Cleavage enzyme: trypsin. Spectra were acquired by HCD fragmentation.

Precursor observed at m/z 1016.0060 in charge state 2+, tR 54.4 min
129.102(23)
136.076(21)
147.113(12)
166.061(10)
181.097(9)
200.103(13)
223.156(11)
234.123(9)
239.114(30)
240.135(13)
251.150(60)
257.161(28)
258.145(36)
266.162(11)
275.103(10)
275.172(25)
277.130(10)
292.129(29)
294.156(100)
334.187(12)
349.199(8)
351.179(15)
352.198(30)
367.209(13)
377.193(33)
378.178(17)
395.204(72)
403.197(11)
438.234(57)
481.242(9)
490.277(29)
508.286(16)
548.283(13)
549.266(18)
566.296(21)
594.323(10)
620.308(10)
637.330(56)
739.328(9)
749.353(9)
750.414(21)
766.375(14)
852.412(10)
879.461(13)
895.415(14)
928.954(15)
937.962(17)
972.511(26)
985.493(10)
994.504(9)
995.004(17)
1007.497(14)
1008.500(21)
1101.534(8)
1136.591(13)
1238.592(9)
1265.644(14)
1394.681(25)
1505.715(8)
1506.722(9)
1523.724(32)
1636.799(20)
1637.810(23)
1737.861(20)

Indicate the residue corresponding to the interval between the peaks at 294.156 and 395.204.
Spacing 101.048 -> threonine (T), residue mass 101.048.

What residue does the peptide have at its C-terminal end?
That is lysine (K).

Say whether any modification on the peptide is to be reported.
Yes, the peptide has carbamylation on the N-terminus.

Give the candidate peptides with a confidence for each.
(carb)-LHTLEEEKEELAQYQK
Confidence: near certain

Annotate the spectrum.
294.156 = b2+ | 395.204 = b3+ | 438.234 = y3+ | 637.330 = b5+ | 258.145 = y2-NH3+ | 377.193 = b3-H2O+ | 1523.724 = y12+ | 239.114 = int HT | 352.198 = int HTL | 292.129 = int QY | 490.277 = b4-H2O+ | 257.161 = y2-H2O+ | 275.172 = y2+ | 1394.681 = b11+ | 129.102 = a1+ | 1637.810 = y13+ 13C | 566.296 = y4+ | 1008.500 = y8+ | 750.414 = y6+ | 136.076 = imm Y | 1737.861 = y14+ | 1636.799 = y13+ | 549.266 = y4-NH3+ | 937.962 = y15++ | 508.286 = b4+ | 928.954 = y15-H2O++ | 1007.497 = precursor-NH3++ | 895.415 = b7+ | 766.375 = b6+ | 1265.644 = y10+ | 367.209 = a3+ | 200.103 = int AQ | 548.283 = y4-H2O+ | 879.461 = y7+ | 1136.591 = y9+ | 334.187 = int HTL-H2O | 147.113 = y1+ | 266.162 = a2+ | 620.308 = y5-NH3+ | 481.242 = int HTLE | 1506.722 = y12-H2O+ 13C | 1505.715 = y12-H2O+

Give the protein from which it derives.
Structural maintenance of chromosomes protein 3 (SMC3, Q9UQE7), residues 200 to 215.